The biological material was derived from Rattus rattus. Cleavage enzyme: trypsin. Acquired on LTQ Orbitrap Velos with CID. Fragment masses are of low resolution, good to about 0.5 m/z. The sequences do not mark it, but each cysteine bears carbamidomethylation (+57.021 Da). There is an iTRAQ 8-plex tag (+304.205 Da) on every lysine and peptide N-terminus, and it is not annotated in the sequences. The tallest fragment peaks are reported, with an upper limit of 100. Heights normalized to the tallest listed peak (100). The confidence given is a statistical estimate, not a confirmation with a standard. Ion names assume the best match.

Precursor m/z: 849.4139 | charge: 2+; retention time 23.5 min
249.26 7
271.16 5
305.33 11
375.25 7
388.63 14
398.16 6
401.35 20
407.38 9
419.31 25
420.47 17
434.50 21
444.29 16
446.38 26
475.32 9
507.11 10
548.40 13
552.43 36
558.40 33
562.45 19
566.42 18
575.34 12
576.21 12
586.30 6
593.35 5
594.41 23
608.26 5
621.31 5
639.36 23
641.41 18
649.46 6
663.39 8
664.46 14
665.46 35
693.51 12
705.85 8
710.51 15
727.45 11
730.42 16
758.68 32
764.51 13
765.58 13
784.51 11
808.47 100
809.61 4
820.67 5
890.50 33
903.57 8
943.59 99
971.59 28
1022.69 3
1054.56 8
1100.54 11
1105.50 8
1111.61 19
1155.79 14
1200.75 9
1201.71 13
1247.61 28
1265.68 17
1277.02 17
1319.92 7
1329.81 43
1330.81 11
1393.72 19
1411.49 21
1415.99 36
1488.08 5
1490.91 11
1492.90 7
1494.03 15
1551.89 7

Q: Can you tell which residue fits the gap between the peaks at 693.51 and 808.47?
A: Gap 114.96: aspartate (D), residue mass 115.03.

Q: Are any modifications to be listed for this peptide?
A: Yes. Mods: oxidation on M6.

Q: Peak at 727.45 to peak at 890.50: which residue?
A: That is a gap of 163.05, so it matches tyrosine (Y) (residue mass 163.06).

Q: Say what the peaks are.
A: 434.50 -> b(1), 562.45 -> y(2)-H2O, 566.42 -> a(2), 594.41 -> b(2), 665.46 -> a(3), 693.51 -> b(3), 710.51 -> y(3)-NH3, 727.45 -> y(3), 808.47 -> b(4), 809.61 -> b(4) M+1, 890.50 -> y(4), 971.59 -> b(5), 1100.54 -> b(6)-H2O, 1247.61 -> b(7)

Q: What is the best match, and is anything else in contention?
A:
#1 ECVDYM[Oxidation]EK (0.95)

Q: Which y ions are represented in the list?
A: y3 and y4.

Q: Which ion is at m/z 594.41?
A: m/z 594.41 is identified as b(2), representing the first 2 residues (EC), charge 1+.